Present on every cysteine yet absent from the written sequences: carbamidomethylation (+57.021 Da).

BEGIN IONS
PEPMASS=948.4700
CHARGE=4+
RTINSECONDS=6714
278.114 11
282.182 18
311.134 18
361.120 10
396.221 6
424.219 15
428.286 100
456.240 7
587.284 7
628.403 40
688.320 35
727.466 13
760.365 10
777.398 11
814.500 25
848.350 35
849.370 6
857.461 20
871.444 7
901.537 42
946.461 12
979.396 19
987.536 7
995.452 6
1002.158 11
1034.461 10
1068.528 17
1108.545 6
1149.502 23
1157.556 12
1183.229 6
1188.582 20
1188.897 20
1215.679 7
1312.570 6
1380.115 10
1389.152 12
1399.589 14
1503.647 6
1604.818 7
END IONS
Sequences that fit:
1. LLDNMAEFFRPTEQDLQHGNSMNSLSSVSLPLAK at M+1 | 0.85
Matched intensity: 48%; Organism: Homo sapiens; Observed mass: 3789.851 Da (M+1 peak)
Peak assignments: 282.182: int(PLA), 428.286: y4+, 456.240: b4+, 587.284: b5+, 628.403: y6+, 727.466: y7+, 814.500: y8+, 871.444: y17++, 901.537: y9+, 1068.528: y29+++, 1188.582: y32+++, 1215.679: y12+, 1380.115: b24-NH3++, 1604.818: y16+

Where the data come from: Origin (species): Homo sapiens. Experimental condition: material: cultured cells; fraction: HILIC fraction 14. Cleaved with trypsin. Fragmentation method: HCD.